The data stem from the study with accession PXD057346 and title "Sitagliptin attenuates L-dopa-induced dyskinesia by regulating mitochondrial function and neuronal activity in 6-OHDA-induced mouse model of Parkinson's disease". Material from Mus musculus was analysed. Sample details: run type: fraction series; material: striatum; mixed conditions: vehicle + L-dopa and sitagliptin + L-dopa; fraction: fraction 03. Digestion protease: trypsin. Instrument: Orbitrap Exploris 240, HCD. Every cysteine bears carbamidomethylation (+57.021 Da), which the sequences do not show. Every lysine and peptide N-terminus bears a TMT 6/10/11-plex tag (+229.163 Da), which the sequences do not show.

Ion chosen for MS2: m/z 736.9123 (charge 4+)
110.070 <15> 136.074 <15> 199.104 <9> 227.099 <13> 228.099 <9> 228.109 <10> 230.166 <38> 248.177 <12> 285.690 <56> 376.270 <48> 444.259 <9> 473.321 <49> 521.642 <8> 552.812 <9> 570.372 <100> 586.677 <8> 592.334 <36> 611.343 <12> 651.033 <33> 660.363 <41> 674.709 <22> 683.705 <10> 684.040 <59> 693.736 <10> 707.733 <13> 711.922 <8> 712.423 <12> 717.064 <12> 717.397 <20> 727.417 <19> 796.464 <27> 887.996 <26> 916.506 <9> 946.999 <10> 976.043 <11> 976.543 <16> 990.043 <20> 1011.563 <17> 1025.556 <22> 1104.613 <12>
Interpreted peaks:
199.104	int(TP)
227.099	int(PE)
230.166	tag ion
285.690	y3++
376.270	y1
444.259	b2
473.321	y2
521.642	b8+++
552.812	b6++
570.372	y3
592.334	b10+++
611.343	b11+++
660.363	b12+++
684.040	b13+++
717.064	b14+++
717.397	b14+++ M+1
796.464	y5
887.996	b10++
916.506	b11++
990.043	b12++
1025.556	b13++
1104.613	b6
Proposed peptides:
* VDSKTDKTPDGFAVPEPPK (99%)
PTMs: only the fixed ones; Theoretical neutral mass: 2943.6729 Da; Intensity explained: 72%; Backbone bonds with an ion: 11 of 18; Organism: Mus musculus; Measured neutral mass: 2943.620 Da